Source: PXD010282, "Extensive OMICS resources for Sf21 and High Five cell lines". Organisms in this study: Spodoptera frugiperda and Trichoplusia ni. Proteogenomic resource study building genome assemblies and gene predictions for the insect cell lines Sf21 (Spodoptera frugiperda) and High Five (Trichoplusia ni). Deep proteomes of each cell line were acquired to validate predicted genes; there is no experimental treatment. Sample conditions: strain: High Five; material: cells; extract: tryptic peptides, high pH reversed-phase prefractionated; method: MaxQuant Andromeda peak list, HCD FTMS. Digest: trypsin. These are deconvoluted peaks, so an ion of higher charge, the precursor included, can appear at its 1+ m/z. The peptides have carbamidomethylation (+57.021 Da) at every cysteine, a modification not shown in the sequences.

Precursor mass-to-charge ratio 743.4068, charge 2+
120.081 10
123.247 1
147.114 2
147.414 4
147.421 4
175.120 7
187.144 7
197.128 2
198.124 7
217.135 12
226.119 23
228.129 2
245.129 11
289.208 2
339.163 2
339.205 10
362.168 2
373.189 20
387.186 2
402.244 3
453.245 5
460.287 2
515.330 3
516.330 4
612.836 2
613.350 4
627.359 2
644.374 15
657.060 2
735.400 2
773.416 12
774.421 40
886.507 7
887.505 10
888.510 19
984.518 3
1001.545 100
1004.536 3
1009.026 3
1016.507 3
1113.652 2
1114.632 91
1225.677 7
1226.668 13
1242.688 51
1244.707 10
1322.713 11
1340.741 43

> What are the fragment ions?
- 175.120: y1 +R
- 402.244: y3 +NL
- 515.330: y4 +L
- 644.374: y5 +E
- 773.416: y6 +E
- 886.507: y7 +I
- 245.129: b2 +FP
- 373.189: b3 +Q
- 612.836: y10-NH3^2+
- 217.135: a2
- 120.081: imm(F)

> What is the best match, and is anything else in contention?
FPQLNIEELNLR
Certainty: 99%